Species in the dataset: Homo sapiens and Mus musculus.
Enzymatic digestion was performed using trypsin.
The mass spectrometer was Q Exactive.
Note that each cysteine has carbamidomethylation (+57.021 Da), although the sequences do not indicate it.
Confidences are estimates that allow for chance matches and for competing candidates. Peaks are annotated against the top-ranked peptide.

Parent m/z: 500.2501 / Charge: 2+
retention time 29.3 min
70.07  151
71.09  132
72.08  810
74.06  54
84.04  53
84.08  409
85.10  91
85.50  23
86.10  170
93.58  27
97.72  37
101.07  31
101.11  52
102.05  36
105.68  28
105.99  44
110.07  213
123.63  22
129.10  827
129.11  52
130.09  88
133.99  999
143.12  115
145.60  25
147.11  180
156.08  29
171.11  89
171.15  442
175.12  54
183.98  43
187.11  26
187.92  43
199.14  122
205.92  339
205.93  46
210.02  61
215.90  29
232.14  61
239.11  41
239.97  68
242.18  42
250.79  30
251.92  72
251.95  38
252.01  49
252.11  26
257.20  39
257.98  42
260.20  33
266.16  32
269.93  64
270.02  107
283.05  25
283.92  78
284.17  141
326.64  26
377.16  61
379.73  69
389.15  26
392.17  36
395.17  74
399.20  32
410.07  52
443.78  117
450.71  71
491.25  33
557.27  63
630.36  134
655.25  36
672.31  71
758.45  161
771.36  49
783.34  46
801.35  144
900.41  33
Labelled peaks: y1 = 147.11, y2 = 284.17, y3 = 399.20, y5 = 672.31, y6 = 801.35, y7 = 900.41, y7++ = 450.71, b2 = 199.14, y1-H2O = 129.10, y1-NH3 = 130.09, y2-H2O = 266.16, y6-H2O = 783.34, y6-H2O++ = 392.17, a2 = 171.15, Imm-V = 72.08, Imm-E-H2O = 84.04, Imm-K-NH3 = 84.08, Imm-L/I = 86.10, Imm-K = 101.11, Imm-E = 102.05, Imm-H = 110.07
Match: VVECIDHK, probability 99%
Elemental formula: C42H70N12O14S
Monoisotopic mass: 998.4855 Da
Explained intensity: 48%
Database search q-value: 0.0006
Order not shown by the fragments: C4-I5